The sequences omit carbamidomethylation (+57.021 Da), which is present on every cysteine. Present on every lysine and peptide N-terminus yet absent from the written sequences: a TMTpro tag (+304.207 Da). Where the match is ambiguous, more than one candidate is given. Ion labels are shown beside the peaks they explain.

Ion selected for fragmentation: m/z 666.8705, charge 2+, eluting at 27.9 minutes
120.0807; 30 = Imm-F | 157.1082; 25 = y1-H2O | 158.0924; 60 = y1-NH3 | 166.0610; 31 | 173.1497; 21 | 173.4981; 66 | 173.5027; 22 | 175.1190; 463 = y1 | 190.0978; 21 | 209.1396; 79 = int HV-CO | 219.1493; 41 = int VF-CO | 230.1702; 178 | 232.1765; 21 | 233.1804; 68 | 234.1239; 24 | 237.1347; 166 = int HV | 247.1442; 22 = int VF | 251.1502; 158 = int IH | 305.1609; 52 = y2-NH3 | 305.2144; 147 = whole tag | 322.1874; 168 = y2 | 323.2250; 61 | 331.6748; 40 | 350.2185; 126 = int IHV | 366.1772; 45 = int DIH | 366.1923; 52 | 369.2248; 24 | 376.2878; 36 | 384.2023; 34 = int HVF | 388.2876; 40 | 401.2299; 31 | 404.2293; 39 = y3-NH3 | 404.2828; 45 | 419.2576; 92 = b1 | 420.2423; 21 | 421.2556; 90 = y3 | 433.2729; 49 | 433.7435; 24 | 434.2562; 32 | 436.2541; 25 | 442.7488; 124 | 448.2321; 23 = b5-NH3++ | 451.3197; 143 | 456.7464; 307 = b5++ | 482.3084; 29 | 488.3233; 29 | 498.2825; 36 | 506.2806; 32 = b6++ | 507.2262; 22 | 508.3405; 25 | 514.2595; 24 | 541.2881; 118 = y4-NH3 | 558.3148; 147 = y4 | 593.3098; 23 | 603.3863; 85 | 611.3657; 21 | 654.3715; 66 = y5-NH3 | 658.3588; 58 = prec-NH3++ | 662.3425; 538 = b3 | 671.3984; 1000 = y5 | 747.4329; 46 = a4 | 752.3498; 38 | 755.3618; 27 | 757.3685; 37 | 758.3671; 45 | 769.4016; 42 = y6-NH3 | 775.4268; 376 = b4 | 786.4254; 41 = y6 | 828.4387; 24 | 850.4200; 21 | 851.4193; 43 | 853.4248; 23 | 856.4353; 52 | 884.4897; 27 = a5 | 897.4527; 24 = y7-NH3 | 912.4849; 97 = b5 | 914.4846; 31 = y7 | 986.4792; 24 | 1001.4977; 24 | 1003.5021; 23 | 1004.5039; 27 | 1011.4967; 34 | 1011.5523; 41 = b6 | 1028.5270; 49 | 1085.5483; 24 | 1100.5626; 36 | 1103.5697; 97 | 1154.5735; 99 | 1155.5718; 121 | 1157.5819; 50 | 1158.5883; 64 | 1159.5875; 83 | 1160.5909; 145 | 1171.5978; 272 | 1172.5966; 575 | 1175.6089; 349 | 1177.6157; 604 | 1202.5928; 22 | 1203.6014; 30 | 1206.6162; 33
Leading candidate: NQDIHVFR, probability 99%
PTMs: only the fixed ones
Elemental formula: C53[13C]7H94N16[15N]2O16
Calculated monoisotopic mass: 1331.7271 Da
Intensity explained: 51%
Bonds covered: 7 of 7
Neutral mass: 1331.726 Da
Order taken from the database: none

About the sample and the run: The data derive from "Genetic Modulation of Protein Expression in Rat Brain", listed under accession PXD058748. The biological material was derived from Rattus norvegicus. Sample conditions: material: whole brain. Proteolytic enzyme: trypsin. MS2 spectra: HCD, acquired on Orbitrap Fusion.